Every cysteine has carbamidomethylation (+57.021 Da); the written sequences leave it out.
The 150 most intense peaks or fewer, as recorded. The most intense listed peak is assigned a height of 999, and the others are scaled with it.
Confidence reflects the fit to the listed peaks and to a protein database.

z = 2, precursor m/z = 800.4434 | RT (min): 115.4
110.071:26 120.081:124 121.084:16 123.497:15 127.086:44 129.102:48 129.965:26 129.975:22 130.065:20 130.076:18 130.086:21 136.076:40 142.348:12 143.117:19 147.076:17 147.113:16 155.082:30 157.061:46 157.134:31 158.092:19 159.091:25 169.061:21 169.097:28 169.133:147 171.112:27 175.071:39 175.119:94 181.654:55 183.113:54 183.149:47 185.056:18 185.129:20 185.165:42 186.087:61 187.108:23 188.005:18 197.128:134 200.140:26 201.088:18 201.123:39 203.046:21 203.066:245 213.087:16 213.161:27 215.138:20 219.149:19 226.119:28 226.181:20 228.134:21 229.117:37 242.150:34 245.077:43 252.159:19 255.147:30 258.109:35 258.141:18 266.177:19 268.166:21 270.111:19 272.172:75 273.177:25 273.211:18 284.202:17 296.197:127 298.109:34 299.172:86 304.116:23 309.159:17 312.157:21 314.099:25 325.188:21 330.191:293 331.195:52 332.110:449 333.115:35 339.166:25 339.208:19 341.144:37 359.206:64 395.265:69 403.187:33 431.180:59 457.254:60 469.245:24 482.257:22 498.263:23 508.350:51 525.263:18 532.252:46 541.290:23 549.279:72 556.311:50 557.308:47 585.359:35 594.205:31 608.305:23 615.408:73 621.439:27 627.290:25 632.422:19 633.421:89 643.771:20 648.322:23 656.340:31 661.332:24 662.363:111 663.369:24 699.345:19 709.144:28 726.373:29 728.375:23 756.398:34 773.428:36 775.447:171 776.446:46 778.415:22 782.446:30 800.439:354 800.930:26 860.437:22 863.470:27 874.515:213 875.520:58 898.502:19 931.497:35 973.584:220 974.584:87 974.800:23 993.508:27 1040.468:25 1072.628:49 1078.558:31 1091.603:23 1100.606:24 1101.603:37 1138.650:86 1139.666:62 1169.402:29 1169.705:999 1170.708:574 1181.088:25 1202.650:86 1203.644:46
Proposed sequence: SDEVPVVVLLW(kyn)SPR
Chance of being right: 90%
Mods: oxidation to kynurenine on W11; Molecular formula: C73H118N18O22; Calculated monoisotopic mass: 1598.8668 Da; Error: +3.4 ppm; Matched intensity: 59%; Backbone bonds with an ion: 11 of 13; Source protein: Uncharacterized protein Rv1324 (Rv1324, P9WG61); Location: 61-74; Species: Mycobacterium tuberculosis; Neutral mass: 1598.872 Da; Stretches of unproven order: S1-D2, P5-V6
Annotation: [(1169.705, "y10"), (1170.708, "y10 isotope"), (332.110, "b3"), (800.439, "precursor++"), (203.066, "b2"), (973.584, "y8"), (874.515, "y7"), (775.447, "y6"), (169.133, "int. VP-CO"), (197.128, "int. VP"), (296.197, "int. VPV"), (662.363, "y5"), (175.119, "y1"), (974.584, "y8 isotope"), (272.172, "y2"), (549.279, "y4"), (395.265, "int. VPVV"), (359.206, "y3"), (431.180, "b4"), (875.520, "y7 isotope"), (508.350, "int. PVVVL"), (532.252, "y4-NH3"), (776.446, "y6 isotope"), (245.077, "int. DE"), (185.165, "int. VL-CO"), (201.123, "int. EV-CO"), (175.071, "a2"), (229.117, "int. EV"), (585.359, "y10++"), (333.115, "b3 isotope"), (255.147, "y2-NH3"), (726.373, "b7"), (621.439, "int. PVVVLL"), (213.161, "int. VL"), (273.177, "y2 isotope"), (159.091, "immonium W"), (314.099, "b3-H2O"), (663.369, "y5 isotope"), (304.116, "a3"), (158.092, "y1-NH3"), (185.056, "b2-H2O")]

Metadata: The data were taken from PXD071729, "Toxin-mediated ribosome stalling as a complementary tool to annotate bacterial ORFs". Sample source (organism): Mycobacterium tuberculosis H37Rv. Protease for the digest: trypsin. The data come from Orbitrap Eclipse.